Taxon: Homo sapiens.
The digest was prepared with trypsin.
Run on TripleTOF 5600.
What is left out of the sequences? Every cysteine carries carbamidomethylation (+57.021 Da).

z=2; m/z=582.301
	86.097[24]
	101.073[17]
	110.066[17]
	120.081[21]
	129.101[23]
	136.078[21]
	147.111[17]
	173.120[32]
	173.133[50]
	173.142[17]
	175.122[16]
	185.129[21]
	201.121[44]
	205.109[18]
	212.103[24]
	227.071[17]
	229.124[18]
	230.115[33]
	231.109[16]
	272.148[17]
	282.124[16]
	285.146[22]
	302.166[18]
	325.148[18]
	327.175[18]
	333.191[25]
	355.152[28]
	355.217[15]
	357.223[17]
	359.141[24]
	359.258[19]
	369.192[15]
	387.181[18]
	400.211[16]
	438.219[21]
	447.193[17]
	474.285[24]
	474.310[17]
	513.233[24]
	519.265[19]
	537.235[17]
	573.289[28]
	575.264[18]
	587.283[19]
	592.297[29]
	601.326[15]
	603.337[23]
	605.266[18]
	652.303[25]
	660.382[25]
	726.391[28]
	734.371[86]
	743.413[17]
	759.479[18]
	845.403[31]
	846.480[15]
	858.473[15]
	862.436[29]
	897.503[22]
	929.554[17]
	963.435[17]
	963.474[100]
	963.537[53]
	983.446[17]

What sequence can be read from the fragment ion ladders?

Since the precursor at m/z 582.301 has charge 2+, its neutral mass is 1162.587 Da.

Starting from water plus a proton (19.018), the y series reads from the C-terminus:
y1 147.111: +128.093 = K
y3 359.258: +212.147 = a gap, perhaps L/I + V
y4 474.285: +115.027 = D
y5 603.337: +129.052 = E
y6 734.371: +131.034 = M
y7 862.436: +128.065 = Q
y8 963.474: +101.038 = T
How far from the last y ion to MH+? 200.12 = a gap, perhaps L/I + S, or T + V

b ladder from the N-terminus, baseline proton = 1.007:
b2 201.121: +200.114 = a gap, perhaps L/I + S, or T + V
b3 302.166: +101.045 = T

That gives {200.114}TQMED{212.147}K; these steps do not settle the rest.

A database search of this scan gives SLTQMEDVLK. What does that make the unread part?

200.114 = SL (calculated 200.116)
212.147 = VL (calculated 212.152)
The peptide's calculated mass is 1162.590 Da.

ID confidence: 99%
Assignments: 86.10: imm(L/I) | 129.10: y1-H2O | 147.11: y1 | 201.12: b2 | 302.17: b3 | 359.26: y3 | 474.29: y4 | 573.29: p-H2O^2 | 603.34: y5 | 734.37: y6 | 845.40: y7-NH3 | 862.44: y7 | 963.47: y8